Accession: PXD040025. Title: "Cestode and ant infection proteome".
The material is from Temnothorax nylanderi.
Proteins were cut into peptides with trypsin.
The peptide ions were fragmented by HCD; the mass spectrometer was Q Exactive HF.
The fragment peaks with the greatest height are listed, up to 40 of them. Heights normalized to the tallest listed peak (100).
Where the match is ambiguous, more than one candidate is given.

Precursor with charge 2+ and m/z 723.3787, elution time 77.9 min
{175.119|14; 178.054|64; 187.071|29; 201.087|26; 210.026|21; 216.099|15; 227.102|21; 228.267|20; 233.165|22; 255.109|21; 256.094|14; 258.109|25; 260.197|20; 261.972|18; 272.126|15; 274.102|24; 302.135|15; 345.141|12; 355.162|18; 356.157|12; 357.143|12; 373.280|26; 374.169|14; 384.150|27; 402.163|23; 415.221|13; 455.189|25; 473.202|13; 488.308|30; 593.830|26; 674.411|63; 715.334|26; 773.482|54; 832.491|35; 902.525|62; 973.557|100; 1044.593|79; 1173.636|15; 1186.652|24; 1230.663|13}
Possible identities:
#1 AGSGEAAEVSVDLLK (prob. 99%)
Calculated mass: 1444.7409 Da
Intensity explained: 70%
Backbone bonds with an ion: 10 of 14
Stretches of unproven order: A1-S3, S10-V11, L14-K15
Fragment annotation: 187.071 (int GE), 201.087 (int EA), 216.099 (b3), 255.109 (b4-H2O), 256.094 (int SGE-H2O), 258.109 (int GEA), 260.197 (y2), 272.126 (int EAA), 274.102 (int SGE), 302.135 (int SVD), 345.141 (int SGEA), 373.280 (y3), 374.169 (a5), 384.150 (b5-H2O), 402.163 (b5), 415.221 (int EVSV), 455.189 (b6-H2O), 473.202 (b6), 488.308 (y4), 674.411 (y6), 773.482 (y7), 902.525 (y8), 973.557 (y9), 1044.593 (y10), 1173.636 (y11), 1230.663 (y12)